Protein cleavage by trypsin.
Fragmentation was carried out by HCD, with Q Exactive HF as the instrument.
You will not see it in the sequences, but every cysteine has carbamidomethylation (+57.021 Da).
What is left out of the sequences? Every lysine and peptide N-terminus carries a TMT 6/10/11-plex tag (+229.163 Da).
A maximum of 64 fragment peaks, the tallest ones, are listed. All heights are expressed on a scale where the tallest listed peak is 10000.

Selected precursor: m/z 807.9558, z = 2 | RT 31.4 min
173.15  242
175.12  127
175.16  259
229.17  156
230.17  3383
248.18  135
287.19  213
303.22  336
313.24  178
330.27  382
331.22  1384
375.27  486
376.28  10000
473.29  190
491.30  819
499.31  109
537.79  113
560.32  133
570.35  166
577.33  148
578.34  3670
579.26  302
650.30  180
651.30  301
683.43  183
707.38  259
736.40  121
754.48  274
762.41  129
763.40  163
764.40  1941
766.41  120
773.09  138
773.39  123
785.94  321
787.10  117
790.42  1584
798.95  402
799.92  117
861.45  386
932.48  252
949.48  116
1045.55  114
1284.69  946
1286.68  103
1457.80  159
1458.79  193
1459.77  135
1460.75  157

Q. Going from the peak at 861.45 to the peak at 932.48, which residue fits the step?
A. Taking the difference yields 71.03, in agreement with alanine (A), residue mass 71.04.

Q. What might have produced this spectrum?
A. {"TPAALAPTNLSSSR": "confident, 99%"}

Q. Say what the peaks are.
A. 175.12 = y1; 230.17 = intact tag; 303.22 = a1; 331.22 = b1; 499.31 = b3; 570.35 = b4; 683.43 = b5; 754.48 = b6; 764.40 = y7; 798.95 = precursor-H2O 2+; 861.45 = y8; 932.48 = y9; 1045.55 = y10; 1284.69 = y13

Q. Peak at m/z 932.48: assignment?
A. m/z: 932.48 | Ion: y9 | Description: the last 9 residues (APTNLSSSR), charge 1+

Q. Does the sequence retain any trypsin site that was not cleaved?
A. No site was missed.

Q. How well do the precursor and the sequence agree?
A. The deviation from the calculated m/z of 807.9543 is +1.9 ppm.

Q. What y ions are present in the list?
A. y1, y7, y8, y9, y10 and y13.